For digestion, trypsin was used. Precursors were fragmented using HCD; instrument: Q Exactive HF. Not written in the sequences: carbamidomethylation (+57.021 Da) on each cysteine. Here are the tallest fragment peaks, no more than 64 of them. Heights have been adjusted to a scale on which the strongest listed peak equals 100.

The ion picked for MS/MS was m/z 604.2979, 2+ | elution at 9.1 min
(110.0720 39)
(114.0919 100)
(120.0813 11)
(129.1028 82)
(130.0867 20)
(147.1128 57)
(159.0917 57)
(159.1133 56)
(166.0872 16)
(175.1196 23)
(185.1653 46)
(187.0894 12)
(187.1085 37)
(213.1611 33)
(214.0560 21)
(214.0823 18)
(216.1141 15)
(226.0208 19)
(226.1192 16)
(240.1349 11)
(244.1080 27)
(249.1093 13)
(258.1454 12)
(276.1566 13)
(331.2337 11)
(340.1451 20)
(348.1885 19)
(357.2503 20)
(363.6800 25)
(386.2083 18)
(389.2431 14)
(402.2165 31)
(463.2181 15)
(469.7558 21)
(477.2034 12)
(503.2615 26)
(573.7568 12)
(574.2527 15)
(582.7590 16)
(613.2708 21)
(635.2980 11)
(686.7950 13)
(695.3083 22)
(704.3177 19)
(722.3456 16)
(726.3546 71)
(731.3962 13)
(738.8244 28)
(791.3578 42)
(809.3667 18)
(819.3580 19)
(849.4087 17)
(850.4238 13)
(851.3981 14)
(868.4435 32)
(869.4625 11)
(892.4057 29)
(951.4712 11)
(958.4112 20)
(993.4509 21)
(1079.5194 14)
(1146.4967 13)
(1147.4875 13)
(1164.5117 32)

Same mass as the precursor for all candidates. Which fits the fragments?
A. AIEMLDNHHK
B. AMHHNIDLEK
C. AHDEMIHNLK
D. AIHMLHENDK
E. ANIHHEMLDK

B; AMHHNIDLEK. Matched b and y fragment ions: 1 for A, 8 for B, 1 for C, 1 for D and 2 for E.

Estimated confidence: 99%
Ions assigned: imm(H) 110.0720, y1-H2O 129.1028, y1-NH3 130.0867, y1 147.1128, y2-H2O 258.1454, y2 276.1566, b3 340.1451, y3 389.2431, b4 477.2034, y8^2 503.2615, y6 731.3962, b7 819.3580